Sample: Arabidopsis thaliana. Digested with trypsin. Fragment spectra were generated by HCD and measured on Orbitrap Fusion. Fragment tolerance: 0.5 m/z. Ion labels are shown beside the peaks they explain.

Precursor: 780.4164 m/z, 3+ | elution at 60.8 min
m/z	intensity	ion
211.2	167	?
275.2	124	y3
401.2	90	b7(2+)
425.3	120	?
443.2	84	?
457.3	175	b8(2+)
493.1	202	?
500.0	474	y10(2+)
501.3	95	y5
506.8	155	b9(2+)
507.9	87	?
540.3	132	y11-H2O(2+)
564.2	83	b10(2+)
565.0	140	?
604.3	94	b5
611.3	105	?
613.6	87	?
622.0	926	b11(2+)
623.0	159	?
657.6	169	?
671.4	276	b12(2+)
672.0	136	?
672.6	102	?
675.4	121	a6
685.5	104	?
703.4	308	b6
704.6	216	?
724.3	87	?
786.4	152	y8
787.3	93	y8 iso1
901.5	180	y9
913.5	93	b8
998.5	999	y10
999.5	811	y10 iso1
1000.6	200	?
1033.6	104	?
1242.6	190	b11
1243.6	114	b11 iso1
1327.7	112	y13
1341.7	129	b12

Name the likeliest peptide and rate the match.
GRDFKVPLVDDVPDNGNLIGAK
Posterior probability: 99%

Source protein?
Alpha-amylase 3, chloroplastic (AMY3, Q94A41), residues 206 to 227; the same sequence is also encoded elsewhere (other genes: 1).